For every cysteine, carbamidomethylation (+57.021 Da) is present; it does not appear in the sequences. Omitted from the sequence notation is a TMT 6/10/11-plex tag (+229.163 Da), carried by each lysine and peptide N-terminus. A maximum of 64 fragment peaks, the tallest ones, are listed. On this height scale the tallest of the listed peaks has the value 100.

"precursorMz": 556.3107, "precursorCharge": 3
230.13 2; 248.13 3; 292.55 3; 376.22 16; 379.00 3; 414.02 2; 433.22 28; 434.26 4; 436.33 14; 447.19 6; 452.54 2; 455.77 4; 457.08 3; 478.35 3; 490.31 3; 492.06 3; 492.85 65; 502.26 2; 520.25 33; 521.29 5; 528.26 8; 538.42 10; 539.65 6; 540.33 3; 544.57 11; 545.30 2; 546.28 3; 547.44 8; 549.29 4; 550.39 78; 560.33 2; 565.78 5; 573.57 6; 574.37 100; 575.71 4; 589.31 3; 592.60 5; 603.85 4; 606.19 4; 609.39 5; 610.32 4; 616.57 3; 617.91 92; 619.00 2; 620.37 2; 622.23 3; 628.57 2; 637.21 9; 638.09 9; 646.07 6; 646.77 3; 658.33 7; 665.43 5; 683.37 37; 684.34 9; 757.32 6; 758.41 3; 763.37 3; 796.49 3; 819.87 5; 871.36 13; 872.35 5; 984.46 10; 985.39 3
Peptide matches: {"APEMVNLYSGK": "99%"}
Modifications: only the fixed ones
Molecular formula: C69[13C]8H125N15[15N]2O21S
Monoisotopic mass: 1665.9166 Da
Error: -3.8 ppm
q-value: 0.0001
Protein match: AP2-associated protein kinase 1 (AAK1, Q2M2I8)
Location: 227-237
Species: Homo sapiens
Neutral mass: 1665.910 Da
Annotated peaks: 376.22 [y1], 433.22 [y2], 434.26 [y2 iso1], 436.33 [b6 2+], 455.77 [y6 2+], 492.85 [b7 2+], 502.26 [y3-H2O], 520.25 [y3], 521.29 [y3 iso1], 550.39 [precursor-H2O 3+], 574.37 [b8 2+], 617.91 [b9 2+], 637.21 [b10-H2O 2+], 658.33 [b4], 683.37 [y4], 684.34 [y4 iso1], 757.32 [b5], 758.41 [b5 iso1], 796.49 [y5], 871.36 [b6], 872.35 [b6 iso1], 984.46 [b7], 985.39 [b7 iso1]

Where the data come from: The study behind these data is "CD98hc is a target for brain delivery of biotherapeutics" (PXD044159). Derived from Homo sapiens. Protease: trypsin. The measurements used Orbitrap Fusion as the mass spectrometer and CID for fragmentation. MS2 resolution: low (0.5 m/z tolerance).